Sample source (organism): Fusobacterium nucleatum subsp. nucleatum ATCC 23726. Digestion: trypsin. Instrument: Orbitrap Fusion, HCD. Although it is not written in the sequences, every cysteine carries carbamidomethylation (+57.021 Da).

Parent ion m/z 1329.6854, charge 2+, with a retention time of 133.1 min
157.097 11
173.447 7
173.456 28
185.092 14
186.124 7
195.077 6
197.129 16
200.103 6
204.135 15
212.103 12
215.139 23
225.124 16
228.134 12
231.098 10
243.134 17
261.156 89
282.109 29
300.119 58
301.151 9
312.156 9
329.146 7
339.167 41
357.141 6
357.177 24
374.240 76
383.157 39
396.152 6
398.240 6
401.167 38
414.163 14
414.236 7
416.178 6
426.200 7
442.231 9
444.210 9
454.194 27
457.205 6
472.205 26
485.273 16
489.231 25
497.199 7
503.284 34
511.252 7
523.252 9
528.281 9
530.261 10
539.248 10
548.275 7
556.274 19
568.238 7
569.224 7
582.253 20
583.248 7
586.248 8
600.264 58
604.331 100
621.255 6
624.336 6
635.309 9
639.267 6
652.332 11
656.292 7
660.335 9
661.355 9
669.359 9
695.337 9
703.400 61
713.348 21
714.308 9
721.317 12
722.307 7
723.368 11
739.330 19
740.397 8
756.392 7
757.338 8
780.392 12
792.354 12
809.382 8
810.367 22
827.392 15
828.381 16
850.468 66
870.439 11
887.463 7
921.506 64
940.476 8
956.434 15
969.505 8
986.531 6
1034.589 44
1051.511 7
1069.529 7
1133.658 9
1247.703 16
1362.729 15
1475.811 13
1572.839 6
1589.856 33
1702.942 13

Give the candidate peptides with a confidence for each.
* ELNPSDTAQINLDNVLAFVTEIGGK: 99%

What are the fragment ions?
157.097 [internal PS-CO] | 185.092 [internal PS] | 186.124 [y2-H2O] | 200.103 [internal AQ] | 204.135 [y2] | 212.103 [internal NP] | 215.139 [a2] | 225.124 [b2-H2O] | 228.134 [internal LN] | 231.098 [internal TE] | 243.134 [b2] | 261.156 [y3] | 282.109 [internal PSD-H2O] | 300.119 [internal PSD] | 301.151 [internal TAQ] | 329.146 [internal DNV] | 339.167 [b3-H2O] | 357.177 [b3] | 374.240 [y4] | 398.240 [internal NVLA] | 401.167 [internal PSDT] | 414.163 [internal NPSD] | 414.236 [internal TAQI] | 416.178 [internal DTAQ] | 442.231 [internal LDNV] | 457.205 [internal NLDN] | 472.205 [internal PSDTA] | 485.273 [y5-H2O] | 503.284 [y5] | 523.252 [b5-H2O] | 600.264 [internal PSDTAQ] | 604.331 [y6] | 639.267 [b6-NH3] | 656.292 [b6] | 703.400 [y7] | 739.330 [b7-H2O] | 757.338 [b7] | 810.367 [b8-H2O] | 828.381 [b8] | 850.468 [y8] | 921.506 [y9] | 956.434 [b9] | 1034.589 [y10] | 1051.511 [b10-H2O] | 1133.658 [y11] | 1247.703 [y12] | 1362.729 [y13] | 1475.811 [y14] | 1572.839 [y15-NH3] | 1589.856 [y15] | 1702.942 [y16]